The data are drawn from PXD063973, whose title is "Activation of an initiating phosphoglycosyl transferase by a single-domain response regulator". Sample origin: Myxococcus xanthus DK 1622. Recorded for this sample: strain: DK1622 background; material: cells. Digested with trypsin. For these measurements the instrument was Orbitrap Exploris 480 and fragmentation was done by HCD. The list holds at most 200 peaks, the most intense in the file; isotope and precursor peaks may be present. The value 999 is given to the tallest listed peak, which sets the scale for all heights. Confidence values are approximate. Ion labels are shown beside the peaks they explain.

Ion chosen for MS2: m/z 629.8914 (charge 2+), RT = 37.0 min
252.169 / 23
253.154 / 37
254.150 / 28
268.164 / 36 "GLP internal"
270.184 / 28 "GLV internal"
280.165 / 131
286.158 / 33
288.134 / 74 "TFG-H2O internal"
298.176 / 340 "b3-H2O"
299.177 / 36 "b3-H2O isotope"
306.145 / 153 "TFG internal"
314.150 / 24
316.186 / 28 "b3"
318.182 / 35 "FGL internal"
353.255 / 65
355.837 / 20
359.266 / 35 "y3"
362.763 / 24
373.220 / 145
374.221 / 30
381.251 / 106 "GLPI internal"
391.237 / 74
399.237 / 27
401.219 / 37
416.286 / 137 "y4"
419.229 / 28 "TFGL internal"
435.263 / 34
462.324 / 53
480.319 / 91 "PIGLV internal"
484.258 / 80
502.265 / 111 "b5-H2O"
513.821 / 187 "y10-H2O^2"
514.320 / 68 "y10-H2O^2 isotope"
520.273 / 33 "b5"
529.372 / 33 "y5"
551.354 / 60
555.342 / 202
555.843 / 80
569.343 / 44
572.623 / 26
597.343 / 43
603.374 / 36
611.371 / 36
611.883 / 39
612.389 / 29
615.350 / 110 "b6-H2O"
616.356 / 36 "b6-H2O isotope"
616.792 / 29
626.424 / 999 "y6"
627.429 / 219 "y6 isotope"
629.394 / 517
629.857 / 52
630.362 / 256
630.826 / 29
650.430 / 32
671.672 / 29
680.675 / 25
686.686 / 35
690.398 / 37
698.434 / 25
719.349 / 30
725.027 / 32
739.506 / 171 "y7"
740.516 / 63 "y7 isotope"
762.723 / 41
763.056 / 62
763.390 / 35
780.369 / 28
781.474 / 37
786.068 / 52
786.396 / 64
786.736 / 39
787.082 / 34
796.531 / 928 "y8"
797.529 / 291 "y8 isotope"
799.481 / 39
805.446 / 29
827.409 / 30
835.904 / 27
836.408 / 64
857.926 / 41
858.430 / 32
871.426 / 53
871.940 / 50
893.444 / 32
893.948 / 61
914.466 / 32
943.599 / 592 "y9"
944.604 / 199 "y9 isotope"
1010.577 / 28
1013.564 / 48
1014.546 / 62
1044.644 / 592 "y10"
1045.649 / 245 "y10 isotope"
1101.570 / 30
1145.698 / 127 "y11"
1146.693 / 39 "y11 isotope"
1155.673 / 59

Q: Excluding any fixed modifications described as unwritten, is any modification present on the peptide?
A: No, none to report.

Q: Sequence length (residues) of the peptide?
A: 12 residues in total.

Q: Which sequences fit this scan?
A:
  LTTFGLPIGLVK 99%

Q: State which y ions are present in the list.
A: y3, y4, y5, y6, y7, y8, y9, y10 and y11.

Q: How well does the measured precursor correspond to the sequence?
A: Calculation gives m/z 629.8921, hence an error of -1.1 ppm.

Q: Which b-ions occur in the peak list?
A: b3 and b5.